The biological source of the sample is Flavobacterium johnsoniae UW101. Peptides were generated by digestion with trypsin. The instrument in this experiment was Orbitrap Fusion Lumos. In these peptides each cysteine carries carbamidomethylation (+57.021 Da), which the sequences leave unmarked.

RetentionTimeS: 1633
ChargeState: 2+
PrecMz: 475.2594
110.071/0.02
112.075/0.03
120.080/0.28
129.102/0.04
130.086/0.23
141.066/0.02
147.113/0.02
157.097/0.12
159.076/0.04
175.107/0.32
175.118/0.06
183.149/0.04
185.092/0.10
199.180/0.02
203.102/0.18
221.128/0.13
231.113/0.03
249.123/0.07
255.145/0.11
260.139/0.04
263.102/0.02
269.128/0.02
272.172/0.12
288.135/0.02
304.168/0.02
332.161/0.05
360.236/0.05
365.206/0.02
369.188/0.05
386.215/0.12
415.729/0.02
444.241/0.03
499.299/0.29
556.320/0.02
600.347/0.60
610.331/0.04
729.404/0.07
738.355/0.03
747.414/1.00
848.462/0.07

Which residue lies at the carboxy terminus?
Arginine (R)

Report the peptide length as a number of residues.
Its length is 8 residues.

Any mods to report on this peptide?
No modification to report.

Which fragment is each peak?
120.08 -> Imm-F | 175.11 -> a(2) | 175.12 -> y(1) | 185.09 -> b(2)-H2O | 203.10 -> b(2) | 221.13 -> int(TF-CO) | 231.11 -> int(TF-H2O) | 249.12 -> int(TF) | 255.15 -> y(2)-NH3 | 272.17 -> y(2) | 332.16 -> b(3)-H2O | 365.21 -> y(6)-H2O^2 | 369.19 -> y(3)-NH3 | 386.22 -> y(3) | 415.73 -> y(7)-H2O^2 | 499.30 -> y(4) | 600.35 -> y(5) | 729.40 -> y(6)-H2O | 747.41 -> y(6) | 848.46 -> y(7)

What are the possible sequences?
- TTFTLNPR: very high, 99%